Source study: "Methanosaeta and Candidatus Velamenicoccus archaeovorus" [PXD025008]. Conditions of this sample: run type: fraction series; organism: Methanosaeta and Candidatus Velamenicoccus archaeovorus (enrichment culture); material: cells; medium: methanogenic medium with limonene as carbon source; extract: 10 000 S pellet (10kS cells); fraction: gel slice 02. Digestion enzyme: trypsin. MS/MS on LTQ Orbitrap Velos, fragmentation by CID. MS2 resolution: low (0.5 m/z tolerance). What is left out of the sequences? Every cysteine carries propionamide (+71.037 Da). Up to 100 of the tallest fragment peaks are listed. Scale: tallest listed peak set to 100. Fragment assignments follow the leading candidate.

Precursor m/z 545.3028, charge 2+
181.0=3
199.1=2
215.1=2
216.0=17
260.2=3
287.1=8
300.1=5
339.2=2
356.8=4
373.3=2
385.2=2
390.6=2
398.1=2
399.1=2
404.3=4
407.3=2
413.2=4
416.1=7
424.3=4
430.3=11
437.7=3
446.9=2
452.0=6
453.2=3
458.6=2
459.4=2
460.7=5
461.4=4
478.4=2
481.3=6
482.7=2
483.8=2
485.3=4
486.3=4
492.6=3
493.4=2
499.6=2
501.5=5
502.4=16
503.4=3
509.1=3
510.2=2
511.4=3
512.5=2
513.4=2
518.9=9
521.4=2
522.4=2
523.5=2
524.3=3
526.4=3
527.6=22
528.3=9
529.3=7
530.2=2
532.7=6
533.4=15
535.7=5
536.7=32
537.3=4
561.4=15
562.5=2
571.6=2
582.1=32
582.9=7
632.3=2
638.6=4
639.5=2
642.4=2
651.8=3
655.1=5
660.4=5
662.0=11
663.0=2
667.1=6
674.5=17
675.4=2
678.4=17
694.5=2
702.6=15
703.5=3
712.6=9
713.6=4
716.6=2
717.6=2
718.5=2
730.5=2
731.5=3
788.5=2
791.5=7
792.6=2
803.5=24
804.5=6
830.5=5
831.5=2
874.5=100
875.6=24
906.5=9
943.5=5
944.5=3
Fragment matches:
260.2: y2
373.3: y3
430.3: y4
561.4: y5
674.5: y6
803.5: y7
874.5: y8
216.0: b2
287.1: b3
416.1: b4
529.3: b5
660.4: b6
830.5: b8
943.5: b9
399.1: b4-NH3
511.4: b5-H2O
642.4: b6-H2O
536.7: prec-H2O^2
530.2: b5 M+1
562.5: y5 M+1
675.4: y6 M+1
804.5: y7 M+1
831.5: b8 M+1
875.6: y8 M+1
944.5: b9 M+1
Peptide candidates: {"SQAEIMGLLK": "99%"}
Modified residues: none
Theoretical neutral mass: 1088.5900 Da
Matched intensity: 46%
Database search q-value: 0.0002